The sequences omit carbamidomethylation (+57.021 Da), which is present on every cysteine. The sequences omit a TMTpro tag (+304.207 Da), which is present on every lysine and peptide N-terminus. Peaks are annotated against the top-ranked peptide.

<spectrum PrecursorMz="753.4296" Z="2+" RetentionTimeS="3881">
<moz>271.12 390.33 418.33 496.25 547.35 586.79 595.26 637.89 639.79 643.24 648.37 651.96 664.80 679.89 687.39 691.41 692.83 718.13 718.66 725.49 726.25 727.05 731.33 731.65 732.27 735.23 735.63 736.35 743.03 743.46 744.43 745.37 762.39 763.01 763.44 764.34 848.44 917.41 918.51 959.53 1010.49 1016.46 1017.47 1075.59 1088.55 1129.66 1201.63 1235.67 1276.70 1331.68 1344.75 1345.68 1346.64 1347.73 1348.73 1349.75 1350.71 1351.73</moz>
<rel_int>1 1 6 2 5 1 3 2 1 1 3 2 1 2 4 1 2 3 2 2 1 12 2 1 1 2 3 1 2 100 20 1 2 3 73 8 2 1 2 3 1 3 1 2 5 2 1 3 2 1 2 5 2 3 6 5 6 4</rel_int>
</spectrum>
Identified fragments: {"b1": 418.33, "b2": 547.35, "b3": 648.37, "y7": 743.46, "b4": 763.44, "b4 isotope": 764.34, "y9": 959.53, "b7": 1016.46, "b7 isotope": 1017.47, "y10": 1088.55, "b8": 1129.66}
Peptide call: LETDPGVLTTR (99%)
Molecular formula: C59[13C]7H113N15[15N]2O22; Calculated monoisotopic mass: 1504.8422 Da; Mass error: +1.6 ppm; Matched intensity: 62%; Backbone bonds with an ion: 6 of 10; From protein: Transcription termination factor Rho (rho, A0A291QGB5); Protein's organism: Streptomyces formicae; Order taken from the database: P5-V7, T9-R11

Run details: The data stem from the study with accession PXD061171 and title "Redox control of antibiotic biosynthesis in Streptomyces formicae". The sample was taken from Streptomyces formicae. Digested with trypsin. Fragmentation by CID; spectra measured on Orbitrap Eclipse. Fragment tolerance: 0.5 m/z.